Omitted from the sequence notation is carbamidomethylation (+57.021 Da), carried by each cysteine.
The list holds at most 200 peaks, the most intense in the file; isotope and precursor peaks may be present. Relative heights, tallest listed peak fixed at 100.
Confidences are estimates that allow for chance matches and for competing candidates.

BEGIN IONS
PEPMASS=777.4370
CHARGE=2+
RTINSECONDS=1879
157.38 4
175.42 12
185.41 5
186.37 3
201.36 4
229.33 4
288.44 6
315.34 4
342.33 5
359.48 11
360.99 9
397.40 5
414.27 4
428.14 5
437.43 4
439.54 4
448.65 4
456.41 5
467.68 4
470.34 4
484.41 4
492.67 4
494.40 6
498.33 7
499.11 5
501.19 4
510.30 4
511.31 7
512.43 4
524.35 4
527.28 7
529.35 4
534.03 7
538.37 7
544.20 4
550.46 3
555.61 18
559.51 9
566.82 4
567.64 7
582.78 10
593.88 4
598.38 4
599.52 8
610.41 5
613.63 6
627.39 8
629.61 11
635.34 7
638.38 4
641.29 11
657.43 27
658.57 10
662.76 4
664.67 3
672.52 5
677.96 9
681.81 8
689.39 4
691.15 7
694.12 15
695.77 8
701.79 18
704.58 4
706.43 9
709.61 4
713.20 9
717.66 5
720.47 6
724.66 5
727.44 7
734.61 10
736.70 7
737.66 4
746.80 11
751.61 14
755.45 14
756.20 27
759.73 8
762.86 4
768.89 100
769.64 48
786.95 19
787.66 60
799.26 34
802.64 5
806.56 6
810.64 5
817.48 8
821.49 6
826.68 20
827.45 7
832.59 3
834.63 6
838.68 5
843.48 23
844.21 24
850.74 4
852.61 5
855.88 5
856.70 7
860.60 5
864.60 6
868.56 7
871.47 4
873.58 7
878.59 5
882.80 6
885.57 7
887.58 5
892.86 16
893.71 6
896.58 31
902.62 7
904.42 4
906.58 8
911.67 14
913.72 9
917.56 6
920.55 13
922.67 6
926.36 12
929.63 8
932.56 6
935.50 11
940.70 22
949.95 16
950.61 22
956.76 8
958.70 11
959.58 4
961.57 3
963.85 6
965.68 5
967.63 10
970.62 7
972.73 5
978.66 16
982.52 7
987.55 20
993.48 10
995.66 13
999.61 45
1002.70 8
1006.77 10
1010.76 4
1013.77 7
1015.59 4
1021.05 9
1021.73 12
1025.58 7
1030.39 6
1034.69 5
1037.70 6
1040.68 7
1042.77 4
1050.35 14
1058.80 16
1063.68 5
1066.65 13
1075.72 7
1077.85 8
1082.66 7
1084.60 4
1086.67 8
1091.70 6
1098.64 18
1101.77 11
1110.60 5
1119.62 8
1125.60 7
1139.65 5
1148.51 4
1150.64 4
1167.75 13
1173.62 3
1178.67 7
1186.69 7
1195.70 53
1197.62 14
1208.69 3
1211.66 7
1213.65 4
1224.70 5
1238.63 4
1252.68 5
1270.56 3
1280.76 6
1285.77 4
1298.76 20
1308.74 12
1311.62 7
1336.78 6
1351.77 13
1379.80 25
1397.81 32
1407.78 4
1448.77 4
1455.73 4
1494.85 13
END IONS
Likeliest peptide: RVTVVPDEVAEIAR
Confidence in the match: confident, 99%
Monoisotopic mass: 1552.8573 Da | Precursor error: +1.4 ppm | Intensity explained: 27%
Labelled peaks:
456.41: b4
470.34: y4-H2O
538.37: b5-NH3
559.51: y5
599.52: y11^2
768.89: precursor-H2O^2
787.66: y7
878.59: b8-H2O
896.58: b8
967.63: a9
978.66: b9-NH3
982.52: y9-NH3
995.66: b9
999.61: y9
1066.65: b10
1098.64: y10
1167.75: a11
1178.67: b11-NH3
1195.70: b11
1197.62: y11
1298.76: y12
1308.74: b12
1379.80: b13
1397.81: y13

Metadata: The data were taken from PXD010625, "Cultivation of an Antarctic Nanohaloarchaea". Sample details: run type: fraction series; organism: Candidatus Nanohaloarchaeum antarcticus with Halorubrum lacusprofundi (enrichment co-culture); material: cells (whole cell protein extract); extract: SDS-PAGE gel slice, in-gel trypsin digest; fraction: gel slice below 52 kDa. The protease here was trypsin. Instrument | Orbitrap Fusion Lumos. Fragment masses are of low resolution, good to about 0.5 m/z.